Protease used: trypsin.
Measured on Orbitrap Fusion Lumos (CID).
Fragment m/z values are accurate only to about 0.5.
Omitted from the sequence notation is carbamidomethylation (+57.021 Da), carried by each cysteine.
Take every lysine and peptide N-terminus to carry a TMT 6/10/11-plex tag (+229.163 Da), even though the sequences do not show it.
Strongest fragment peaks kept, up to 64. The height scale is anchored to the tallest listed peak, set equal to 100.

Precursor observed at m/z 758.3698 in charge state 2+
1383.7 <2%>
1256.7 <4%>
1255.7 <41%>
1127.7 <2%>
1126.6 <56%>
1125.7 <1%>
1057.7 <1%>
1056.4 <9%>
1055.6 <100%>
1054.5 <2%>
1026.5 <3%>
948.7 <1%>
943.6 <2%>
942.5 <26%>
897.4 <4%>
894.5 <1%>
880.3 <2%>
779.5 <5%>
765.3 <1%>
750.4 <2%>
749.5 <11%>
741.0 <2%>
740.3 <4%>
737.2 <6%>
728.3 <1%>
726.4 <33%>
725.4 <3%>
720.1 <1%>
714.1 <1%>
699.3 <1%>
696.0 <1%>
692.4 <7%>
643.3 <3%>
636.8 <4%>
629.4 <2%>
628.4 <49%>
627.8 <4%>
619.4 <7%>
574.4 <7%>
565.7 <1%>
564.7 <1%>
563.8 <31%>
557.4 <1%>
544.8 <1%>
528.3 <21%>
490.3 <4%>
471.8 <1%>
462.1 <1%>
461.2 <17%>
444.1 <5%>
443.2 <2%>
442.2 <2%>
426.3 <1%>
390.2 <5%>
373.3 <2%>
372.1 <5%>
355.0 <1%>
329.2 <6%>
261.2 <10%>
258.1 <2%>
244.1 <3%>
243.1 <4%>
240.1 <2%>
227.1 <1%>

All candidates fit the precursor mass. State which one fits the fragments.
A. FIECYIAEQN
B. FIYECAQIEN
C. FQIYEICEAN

Answer A: FIECYIAEQN.

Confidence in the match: high, 99%
Fragment assignments:
| m/z | ion |
|---|---|
| 243.1 | y2-H2O |
| 261.2 | y2 |
| 372.1 | y3-H2O |
| 373.3 | y3-H2O M+1 |
| 390.2 | y3 |
| 443.2 | y4-H2O |
| 461.2 | y4 |
| 462.1 | y4 M+1 |
| 490.3 | b2 |
| 574.4 | y5 |
| 619.4 | b3 |
| 749.5 | precursor-H2O++ |
| 779.5 | b4 |
| 897.4 | y7 |
| 942.5 | b5 |
| 943.6 | b5 M+1 |
| 1026.5 | y8 |
| 1055.6 | b6 |
| 1056.4 | b6 M+1 |
| 1126.6 | b7 |
| 1127.7 | b7 M+1 |
| 1255.7 | b8 |
| 1256.7 | b8 M+1 |
| 1383.7 | b9 |